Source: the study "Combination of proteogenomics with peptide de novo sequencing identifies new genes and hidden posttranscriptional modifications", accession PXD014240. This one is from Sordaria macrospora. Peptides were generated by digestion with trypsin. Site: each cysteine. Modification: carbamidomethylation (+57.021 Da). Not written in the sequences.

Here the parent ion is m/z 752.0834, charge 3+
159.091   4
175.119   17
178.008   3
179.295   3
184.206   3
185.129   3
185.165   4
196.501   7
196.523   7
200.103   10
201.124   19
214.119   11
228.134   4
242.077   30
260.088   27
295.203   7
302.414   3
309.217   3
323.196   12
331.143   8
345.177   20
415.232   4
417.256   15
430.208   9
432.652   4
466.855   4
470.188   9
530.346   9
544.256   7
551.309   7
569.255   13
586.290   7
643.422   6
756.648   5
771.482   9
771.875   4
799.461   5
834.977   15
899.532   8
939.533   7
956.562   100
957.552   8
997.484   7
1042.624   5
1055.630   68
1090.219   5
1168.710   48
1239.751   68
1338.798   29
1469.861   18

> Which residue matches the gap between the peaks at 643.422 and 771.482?
The gap amounts to 128.060; the matching residue is glutamine (Q) at residue mass 128.059.

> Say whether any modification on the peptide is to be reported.
None.

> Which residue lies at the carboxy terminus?
Residue: arginine (R).

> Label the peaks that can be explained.
y1 +R 175.119 | y4 +GGK 417.256 | y5 +I 530.346 | y6 +I 643.422 | y7 +Q 771.482 | y8 +Q 899.532 | y9 +G 956.562 | y10 +V 1055.630 | y11 +L 1168.710 | y12 +A 1239.751 | y13 +V 1338.798 | y14 +M 1469.861 | y15^2+ +Q 799.461 | y16^2+ +A 834.977 | b3 +GSD 260.088 | b6 +INV 586.290 | y9-17 939.533 | b3-18 242.077 | b5-17 470.188 | b6-17 569.255 | b10-18 997.484 | internal AL 185.129 | internal AQ 200.103 | internal NV 214.119 | internal IN 228.134 | internal AQM 331.143 | internal VAQM 430.208

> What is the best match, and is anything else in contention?
GSDINVAQMVALVGQQIIGGKR (prob. 99%)

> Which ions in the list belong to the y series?
y1, y4, y5, y6, y7, y8, y9, y10, y11, y12, y13, y14, y15 and y16.

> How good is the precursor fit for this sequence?
Computed m/z 752.0827, giving +0.9 ppm error.

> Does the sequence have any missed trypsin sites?
Uncut after K21; total 1.

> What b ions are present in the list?
b3 and b6.